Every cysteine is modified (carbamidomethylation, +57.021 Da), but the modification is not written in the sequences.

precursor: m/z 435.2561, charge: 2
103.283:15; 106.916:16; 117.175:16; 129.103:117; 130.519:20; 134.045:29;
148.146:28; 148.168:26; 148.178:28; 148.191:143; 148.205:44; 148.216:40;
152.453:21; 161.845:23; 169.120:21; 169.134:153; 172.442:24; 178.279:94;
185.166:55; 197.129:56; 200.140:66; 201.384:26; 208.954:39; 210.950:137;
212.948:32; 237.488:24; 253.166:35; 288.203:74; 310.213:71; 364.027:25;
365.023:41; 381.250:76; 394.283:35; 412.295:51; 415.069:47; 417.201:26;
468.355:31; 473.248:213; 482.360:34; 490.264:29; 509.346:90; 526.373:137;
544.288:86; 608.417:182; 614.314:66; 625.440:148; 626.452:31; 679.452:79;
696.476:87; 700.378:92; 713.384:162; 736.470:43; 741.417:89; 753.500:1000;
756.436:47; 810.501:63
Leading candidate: PVLAKVAGD, 99%
Precursor error: -4.8 ppm
Bonds covered: 8 of 8
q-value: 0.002
Protein match: Leucine-rich repeat-containing protein 59 (LRRC59, Q96AG4)
Location: 122-130
Species: Homo sapiens
Precursor neutral mass: 868.498 Da
Peak annotations: 753.500 is c8, 473.248 is z5, 608.417 is b6, 169.134 is a2, 625.440 is c6, 526.373 is c5, 509.346 is b5, 696.476 is c7, 544.288 is z6, 679.452 is b7, 381.250 is b4, 310.213 is b3, 200.140 is AK internal, 197.129 is b2, 412.295 is VLAK internal, 756.436 is z8, 736.470 is b8, 134.045 is y1

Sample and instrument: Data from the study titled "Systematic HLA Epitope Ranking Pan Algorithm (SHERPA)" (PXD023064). Species: Homo sapiens. Measurement was carried out with no protease digestion. Mass spectrometer: Orbitrap Fusion Lumos. Fragmentation method: EThcD.